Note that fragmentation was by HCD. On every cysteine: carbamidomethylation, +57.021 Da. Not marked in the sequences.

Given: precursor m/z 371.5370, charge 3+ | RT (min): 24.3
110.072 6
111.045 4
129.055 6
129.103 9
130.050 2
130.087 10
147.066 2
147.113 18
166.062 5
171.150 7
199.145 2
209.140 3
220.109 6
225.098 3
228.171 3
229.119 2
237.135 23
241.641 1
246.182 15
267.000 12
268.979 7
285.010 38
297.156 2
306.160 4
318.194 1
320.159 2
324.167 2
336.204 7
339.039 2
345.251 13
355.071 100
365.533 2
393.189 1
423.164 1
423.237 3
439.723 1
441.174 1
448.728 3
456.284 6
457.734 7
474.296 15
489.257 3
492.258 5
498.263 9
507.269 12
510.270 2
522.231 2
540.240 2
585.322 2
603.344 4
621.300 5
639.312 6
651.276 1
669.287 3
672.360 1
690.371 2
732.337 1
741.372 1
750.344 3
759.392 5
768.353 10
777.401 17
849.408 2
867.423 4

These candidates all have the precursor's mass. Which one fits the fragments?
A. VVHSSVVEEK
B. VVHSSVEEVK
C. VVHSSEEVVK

C, VVHSSEEVVK.

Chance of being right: 99%
Fragment assignments:
237.135  int VH
147.113  y1
777.401  y7
246.182  y2
474.296  y4
345.251  y3
507.269  y9(2+)
130.087  y1-NH3
768.353  b7
129.103  y1-H2O
498.263  y9-H2O(2+)
171.150  a2
336.204  b3
457.734  y8(2+)
639.312  b6
456.284  y4-H2O
110.072  imm(H)
492.258  b5-H2O
621.300  b6-H2O
759.392  y7-H2O
867.423  b8
448.728  y8-H2O(2+)
750.344  b7-H2O
228.171  y2-H2O
423.237  b4
225.098  int HS
209.140  int VH-CO
199.145  b2
690.371  y6
324.167  int VHS
585.322  y5-H2O
229.119  int EV
849.408  b8-H2O
510.270  b5
365.533  p-H2O(3+)
320.159  b6(2+)
318.194  b3-H2O
441.174  int HSSE
672.360  y6-H2O